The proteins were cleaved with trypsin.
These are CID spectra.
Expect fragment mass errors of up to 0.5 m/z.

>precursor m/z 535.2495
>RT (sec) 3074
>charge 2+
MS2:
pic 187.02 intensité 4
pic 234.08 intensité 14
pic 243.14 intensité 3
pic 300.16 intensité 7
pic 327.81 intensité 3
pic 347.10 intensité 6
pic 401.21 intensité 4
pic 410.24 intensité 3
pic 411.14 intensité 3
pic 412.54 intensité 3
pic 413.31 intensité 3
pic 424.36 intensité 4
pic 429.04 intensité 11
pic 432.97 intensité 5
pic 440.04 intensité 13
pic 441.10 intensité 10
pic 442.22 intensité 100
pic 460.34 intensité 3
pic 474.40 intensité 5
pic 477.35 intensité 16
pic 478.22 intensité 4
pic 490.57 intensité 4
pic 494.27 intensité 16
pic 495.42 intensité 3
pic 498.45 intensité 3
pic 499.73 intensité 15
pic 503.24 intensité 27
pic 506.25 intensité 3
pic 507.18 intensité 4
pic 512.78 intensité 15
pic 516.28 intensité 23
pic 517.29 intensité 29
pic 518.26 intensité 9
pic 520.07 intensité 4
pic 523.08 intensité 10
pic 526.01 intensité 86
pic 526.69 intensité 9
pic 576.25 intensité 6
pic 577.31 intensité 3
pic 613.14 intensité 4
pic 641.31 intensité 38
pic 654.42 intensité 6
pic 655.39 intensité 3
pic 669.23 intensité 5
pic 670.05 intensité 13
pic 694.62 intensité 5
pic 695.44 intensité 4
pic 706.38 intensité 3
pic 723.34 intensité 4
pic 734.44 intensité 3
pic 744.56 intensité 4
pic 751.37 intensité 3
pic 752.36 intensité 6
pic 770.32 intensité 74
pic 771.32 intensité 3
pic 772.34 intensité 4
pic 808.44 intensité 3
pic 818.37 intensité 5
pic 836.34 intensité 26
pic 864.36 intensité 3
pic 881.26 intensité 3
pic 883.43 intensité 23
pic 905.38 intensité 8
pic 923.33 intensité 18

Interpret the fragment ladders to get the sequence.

Precursor neutral mass is 1068.484 Da (m/z 535.2495, charge state 2+).

y ions, from the C-terminus, starting at water plus a proton (19.018):
y2 234.08: +215.06 = tentatively K/Q + S, or N + T, order unknown
y4 494.27: +260.19 = tentatively E + M, or F + L/I, or L/I + M(+15.99), or P + Y, order unknown
y5 641.31: +147.04 = possibly F, or M(+15.99)
y6 770.32: +129.01 = E
y7 883.43: +113.11 = L/I
End of the y ladder to MH+: 186.06 = tentatively W, or A + D, or E + G, or S + V, order unknown

The b ladder begins at 1.007 (a proton) and is read from the N-terminus:
b ion 187.02: +186.01 = tentatively W, or A + D, or E + G, or S + V, order unknown
b ion 300.16: +113.14 = L/I
b ion 429.04: +128.88 = E
b ion 576.25: +147.21 = possibly F, or M(+15.99)
b ion 723.34: +147.09 = possibly F, or M(+15.99)
b ion 836.34: +113.00 = L/I
b ion 923.33: +86.99 = S
Between the last b ion and the whole peptide (MH+ - H2O): 128.15 = K/Q

That gives [gap 186.01]LE[gap 147.21][gap 147.09]LS(K/Q); these steps do not settle the rest. Mass does not tell L from I, so L stands for either.

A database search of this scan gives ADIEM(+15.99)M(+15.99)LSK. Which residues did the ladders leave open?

AD accounts for the 186.01 gap (calc. 186.064).
M(+15.99) accounts for the 147.21 gap (calc. 147.035).
M(+15.99) accounts for the 147.09 gap (calc. 147.035).
Peptide mass: 1068.483 Da (calculated).

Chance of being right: 0.99
Ions assigned: y2 (234.08) | y4 (494.27) | y5 (641.31) | y6 (770.32) | y7 (883.43) | y7 2+ (442.22) | y8 2+ (499.73) | b2 (187.02) | b3 (300.16) | b4 (429.04) | b5 (576.25) | b6 (723.34) | b7 (836.34) | b8 (923.33) | y6-H2O (752.36) | b7-H2O (818.37) | b8-H2O (905.38) | a4 (401.21) | precursor-H2O 2+ (526.01) | y4 13C (495.42) | y6 13C (771.32)